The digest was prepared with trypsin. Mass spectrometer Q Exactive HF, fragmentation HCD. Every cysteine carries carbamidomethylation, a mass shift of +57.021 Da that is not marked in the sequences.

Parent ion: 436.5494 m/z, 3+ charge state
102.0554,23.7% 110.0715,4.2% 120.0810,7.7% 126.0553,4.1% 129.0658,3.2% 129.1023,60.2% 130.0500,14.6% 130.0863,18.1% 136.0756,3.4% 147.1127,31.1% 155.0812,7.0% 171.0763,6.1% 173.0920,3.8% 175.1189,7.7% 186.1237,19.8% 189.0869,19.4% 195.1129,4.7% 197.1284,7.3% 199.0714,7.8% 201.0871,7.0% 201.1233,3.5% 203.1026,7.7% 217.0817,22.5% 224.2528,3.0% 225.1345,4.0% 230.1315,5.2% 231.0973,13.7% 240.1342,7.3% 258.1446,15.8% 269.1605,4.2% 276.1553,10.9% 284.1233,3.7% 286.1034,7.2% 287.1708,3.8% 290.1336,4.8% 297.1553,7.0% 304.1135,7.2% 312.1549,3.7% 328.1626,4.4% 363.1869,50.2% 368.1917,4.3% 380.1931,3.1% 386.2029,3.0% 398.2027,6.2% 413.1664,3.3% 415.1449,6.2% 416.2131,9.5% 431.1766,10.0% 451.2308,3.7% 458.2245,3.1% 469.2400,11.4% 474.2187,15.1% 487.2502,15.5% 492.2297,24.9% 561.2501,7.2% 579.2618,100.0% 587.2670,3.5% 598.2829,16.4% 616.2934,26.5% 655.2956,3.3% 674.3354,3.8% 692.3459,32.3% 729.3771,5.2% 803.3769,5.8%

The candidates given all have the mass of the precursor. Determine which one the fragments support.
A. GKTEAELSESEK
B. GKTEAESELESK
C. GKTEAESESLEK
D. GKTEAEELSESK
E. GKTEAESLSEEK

Answer: A (GKTEAELSESEK).

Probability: 0.99
Marked peaks: 102.06 -> Imm-E, 129.10 -> y1-H2O, 130.09 -> y1-NH3, 147.11 -> y1, 173.09 -> y3-H2O(2+), 186.12 -> b2, 189.09 -> int(SE-CO), 199.07 -> int(SE-H2O), 201.09 -> int(EA), 201.12 -> int(LS), 203.10 -> int(TE-CO), 217.08 -> int(SE), 231.10 -> int(TE), 258.14 -> y2-H2O, 269.16 -> b3-H2O, 276.16 -> y2, 286.10 -> int(SES-H2O), 287.17 -> b3, 290.13 -> y5(2+), 304.11 -> int(SES), 363.19 -> y3, 398.20 -> b4-H2O, 416.21 -> b4, 431.18 -> int(TEAE), 469.24 -> b5-H2O, 474.22 -> y4-H2O, 487.25 -> b5, 492.23 -> y4, 561.25 -> y5-H2O, 579.26 -> y5, 598.28 -> b6-H2O, 616.29 -> b6, 674.34 -> y6-H2O, 692.35 -> y6, 729.38 -> b7, 803.38 -> y7-H2O